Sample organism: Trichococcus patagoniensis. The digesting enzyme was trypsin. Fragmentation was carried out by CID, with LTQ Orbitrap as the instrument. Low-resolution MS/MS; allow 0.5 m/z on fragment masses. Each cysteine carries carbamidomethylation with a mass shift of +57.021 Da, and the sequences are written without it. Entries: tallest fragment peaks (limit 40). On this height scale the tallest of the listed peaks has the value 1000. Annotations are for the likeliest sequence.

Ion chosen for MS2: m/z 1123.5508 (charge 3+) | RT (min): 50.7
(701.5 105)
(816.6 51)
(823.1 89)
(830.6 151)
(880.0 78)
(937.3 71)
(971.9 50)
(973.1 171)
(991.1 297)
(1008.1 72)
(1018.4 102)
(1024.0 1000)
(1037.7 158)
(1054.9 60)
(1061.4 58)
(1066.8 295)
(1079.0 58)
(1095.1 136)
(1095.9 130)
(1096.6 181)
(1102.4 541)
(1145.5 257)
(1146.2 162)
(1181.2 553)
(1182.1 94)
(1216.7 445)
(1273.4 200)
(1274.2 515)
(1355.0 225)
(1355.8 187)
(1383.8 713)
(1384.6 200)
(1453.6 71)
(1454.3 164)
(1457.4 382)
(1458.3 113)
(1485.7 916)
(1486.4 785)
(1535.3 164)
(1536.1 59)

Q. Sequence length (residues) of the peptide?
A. 31 residues long.

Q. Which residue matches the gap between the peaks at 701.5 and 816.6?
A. Measured gap 115.1 versus residue mass 115.0: a match to aspartate (D).

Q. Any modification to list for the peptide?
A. Yes. Modification list: oxidation on M6 and oxidation on M18.

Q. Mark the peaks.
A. {"y(6)": 701.5, "y(7)": 816.6, "y(15)(2+)": 830.6, "y(16)(2+)": 880.0, "y(17)(2+)": 973.1, "y(18)(2+)": 1037.7, "y(19)(2+)": 1095.1, "y(20)(2+)": 1145.5, "y(21)(2+)": 1181.2, "y(22)(2+)": 1216.7, "y(23)(2+)": 1273.4, "y(24)(2+)": 1355.0, "y(25)(2+)": 1383.8, "y(26)(2+)": 1457.4, "y(26)(3+)": 971.9, "y(27)(2+)": 1485.7, "y(27)(3+)": 991.1, "y(28)(2+)": 1535.3, "y(28)(3+)": 1024.0, "y(29)(3+)": 1066.8, "b(9)": 937.3}

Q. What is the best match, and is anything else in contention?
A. GLEVGM[Oxidation]GYNAATDEWVNM[Oxidation]IEAGIVDPTKVTR (prob. 0.99)

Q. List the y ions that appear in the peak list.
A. y6, y7, y15, y16, y17, y18, y19, y20, y21, y22, y23, y24, y25, y26, y27, y28 and y29.

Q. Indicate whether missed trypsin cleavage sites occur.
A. Count: 1. Location: after K28.

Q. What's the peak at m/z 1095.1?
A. The annotation at m/z 1095.1 is y(19)(2+), which stands for the last 19 residues (DEWVNMIEAGIVDPTKVTR), charge 2+.